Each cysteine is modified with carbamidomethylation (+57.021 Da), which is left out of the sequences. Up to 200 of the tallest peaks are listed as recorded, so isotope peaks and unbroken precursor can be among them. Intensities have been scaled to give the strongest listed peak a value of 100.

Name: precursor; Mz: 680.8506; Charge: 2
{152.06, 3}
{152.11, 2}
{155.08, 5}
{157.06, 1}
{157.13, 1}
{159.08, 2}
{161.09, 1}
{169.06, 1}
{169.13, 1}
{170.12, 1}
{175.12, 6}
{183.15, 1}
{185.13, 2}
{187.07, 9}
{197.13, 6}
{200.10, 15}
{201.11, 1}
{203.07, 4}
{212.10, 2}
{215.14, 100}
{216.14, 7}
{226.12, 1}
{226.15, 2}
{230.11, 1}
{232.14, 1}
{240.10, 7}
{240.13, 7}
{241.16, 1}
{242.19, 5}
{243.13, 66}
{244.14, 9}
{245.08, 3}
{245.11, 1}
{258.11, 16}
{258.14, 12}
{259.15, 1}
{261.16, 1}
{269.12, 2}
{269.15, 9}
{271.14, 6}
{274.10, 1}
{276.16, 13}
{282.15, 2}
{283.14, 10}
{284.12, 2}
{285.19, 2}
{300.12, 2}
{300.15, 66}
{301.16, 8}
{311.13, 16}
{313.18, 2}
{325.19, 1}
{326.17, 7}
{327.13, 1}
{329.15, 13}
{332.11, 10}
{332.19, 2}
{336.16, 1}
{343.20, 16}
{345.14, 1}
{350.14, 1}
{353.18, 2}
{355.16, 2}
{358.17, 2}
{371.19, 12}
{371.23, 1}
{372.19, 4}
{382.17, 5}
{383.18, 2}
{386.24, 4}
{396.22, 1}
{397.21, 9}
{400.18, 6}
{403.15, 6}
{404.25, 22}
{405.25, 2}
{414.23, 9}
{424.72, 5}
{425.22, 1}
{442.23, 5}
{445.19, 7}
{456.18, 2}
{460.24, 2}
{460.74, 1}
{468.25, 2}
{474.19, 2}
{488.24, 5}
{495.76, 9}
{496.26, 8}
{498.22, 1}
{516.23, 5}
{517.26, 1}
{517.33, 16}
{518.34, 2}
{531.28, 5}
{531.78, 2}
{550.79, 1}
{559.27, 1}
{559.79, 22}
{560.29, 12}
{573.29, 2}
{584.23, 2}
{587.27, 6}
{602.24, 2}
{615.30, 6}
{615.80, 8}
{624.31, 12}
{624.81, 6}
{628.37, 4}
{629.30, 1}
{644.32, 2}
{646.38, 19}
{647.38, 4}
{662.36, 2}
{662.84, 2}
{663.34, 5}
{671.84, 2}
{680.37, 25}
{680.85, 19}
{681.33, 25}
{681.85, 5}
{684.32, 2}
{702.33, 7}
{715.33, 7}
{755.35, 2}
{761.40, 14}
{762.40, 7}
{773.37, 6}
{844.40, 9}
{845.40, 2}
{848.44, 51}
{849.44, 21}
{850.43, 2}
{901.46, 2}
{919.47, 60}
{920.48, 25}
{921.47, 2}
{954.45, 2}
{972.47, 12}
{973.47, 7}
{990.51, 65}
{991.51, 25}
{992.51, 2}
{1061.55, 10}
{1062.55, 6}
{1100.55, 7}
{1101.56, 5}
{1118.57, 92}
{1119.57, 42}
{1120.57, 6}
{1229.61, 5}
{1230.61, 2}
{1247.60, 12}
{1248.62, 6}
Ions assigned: 159.08 [int(AS)], 169.06 [int(EG-H2O)], 187.07 [int(EG)], 200.10 [int(GAA)], 201.11 [int(GAA) iso1], 203.07 [int(SD)], 212.10 [int(AAS-H2O)], 215.14 [a2], 216.14 [a2 iso1], 230.11 [int(AAS)], 240.10 [int(EGA-H2O)], 242.19 [int(LK)], 243.13 [b2], 244.14 [b2 iso1], 245.08 [int(DE)], 258.11 [int(EGA)], 258.14 [y2-H2O], 259.15 [y2-H2O iso1], 271.14 [int(GAAA)], 274.10 [int(ASD)], 276.16 [y2], 282.15 [b3-H2O], 300.15 [b3], 301.16 [b3 iso1], 329.15 [int(EGAA)], 332.11 [int(SDE)], 343.20 [a4], 345.14 [int(AASD)], 353.18 [b4-H2O], 371.19 [b4], 372.19 [b4 iso1], 386.24 [y3-H2O], 403.15 [int(ASDE)], 404.25 [y3], 405.25 [y3 iso1], 414.23 [a5], 424.72 [y7++], 425.22 [y7++ iso1], 442.23 [b5], 445.19 [int(SDEL)], 460.24 [y8++], 460.74 [y8++ iso1], 495.76 [y9++], 496.26 [y9++ iso1], 517.33 [y4], 518.34 [y4 iso1], 531.28 [y10++], 531.78 [y10++ iso1], 559.79 [y11++], 560.29 [y11++ iso1], 615.30 [y12-H2O++], 615.80 [y12-H2O++ iso1], 624.31 [y12++], 624.81 [y12++ iso1], 628.37 [y5-H2O], 646.38 [y5], 647.38 [y5 iso1], 671.84 [precursor-H2O++], 680.85 [precursor++], 761.40 [y6], 762.40 [y6 iso1], 848.44 [y7], 849.44 [y7 iso1], 901.46 [y8-H2O], 919.47 [y8], 920.48 [y8 iso1], 990.51 [y9], 991.51 [y9 iso1], 992.51 [y9 iso2], 1061.55 [y10], 1062.55 [y10 iso1], 1100.55 [y11-H2O], 1101.56 [y11-H2O iso1], 1118.57 [y11], 1119.57 [y11 iso1], 1120.57 [y11 iso2], 1229.61 [y12-H2O], 1230.61 [y12-H2O iso1]
Leading candidate: LEGAAASDELKEK (prob. 99%)
Modifications: none
Formula: C57H97N15O23
Precursor error: -1.1 ppm
Intensity explained: 78%
From protein: LysM/phospholipid-binding domain protein (SPO3004, Q5LP46)
Protein positions: 52-64
Taxon: Ruegeria pomeroyi
Neutral mass: 1359.687 Da
Order not fixed by the main ion series: E12-K13

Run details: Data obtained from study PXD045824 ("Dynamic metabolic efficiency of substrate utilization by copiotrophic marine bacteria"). The study covers Alteromonas macleodii and Ruegeria pomeroyi DSS-3. The proteins were cleaved with trypsin. MS/MS acquired on Orbitrap Fusion.